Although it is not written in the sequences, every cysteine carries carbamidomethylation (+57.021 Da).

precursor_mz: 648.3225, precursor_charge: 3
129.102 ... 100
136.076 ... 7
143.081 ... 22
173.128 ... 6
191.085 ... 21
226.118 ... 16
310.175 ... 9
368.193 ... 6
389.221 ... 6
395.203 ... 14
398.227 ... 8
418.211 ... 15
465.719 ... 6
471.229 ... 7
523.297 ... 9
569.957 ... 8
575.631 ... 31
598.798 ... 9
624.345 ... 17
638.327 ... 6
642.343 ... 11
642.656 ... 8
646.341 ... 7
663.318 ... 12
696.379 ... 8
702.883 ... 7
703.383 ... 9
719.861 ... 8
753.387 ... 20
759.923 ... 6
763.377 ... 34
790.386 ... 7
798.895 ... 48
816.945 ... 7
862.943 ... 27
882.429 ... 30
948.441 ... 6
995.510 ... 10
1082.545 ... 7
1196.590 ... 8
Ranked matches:
* SMKASLENSLEETKGRY | 0.99
PTMs: none
Formula: C81H135N23O30S
Theoretical neutral mass: 1941.9466 Da
Precursor error: -0.5 ppm
Bond coverage: 13 of 16
Precursor neutral mass: 1941.946 Da
Residues whose order the peaks leave open: S1-M2, G15-Y17
Identified fragments: 395.203 y3+ | 523.297 y4+ | 624.345 y5+ | 753.387 y6+ | 882.429 y7+ | 995.510 y8+ | 1082.545 y9+ | 1196.590 y10+ | 598.798 y10++ | 663.318 y11++ | 719.861 y12++ | 763.377 y13++ | 798.895 y14++ | 862.943 y15++ | 575.631 y15+++ | 418.211 b4+ | 948.441 b9+ | 368.193 y6-H2O++ | 790.386 y14-NH3++ | 465.719 b9-H2O++ | 191.085 a2+ | 136.076 imm(Y)

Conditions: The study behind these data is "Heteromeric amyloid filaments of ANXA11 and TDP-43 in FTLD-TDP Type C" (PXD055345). Sample organism: Homo sapiens. Sample conditions: material: prefrontal cortex, sarkosyl-insoluble filament extract; clinical group: FTLD-TDP type C; extract: sarkosyl-insoluble, chymotrypsin digest; fraction: 3. The digesting enzyme was chymotrypsin. Data were collected with HCD fragmentation on Q Exactive Plus.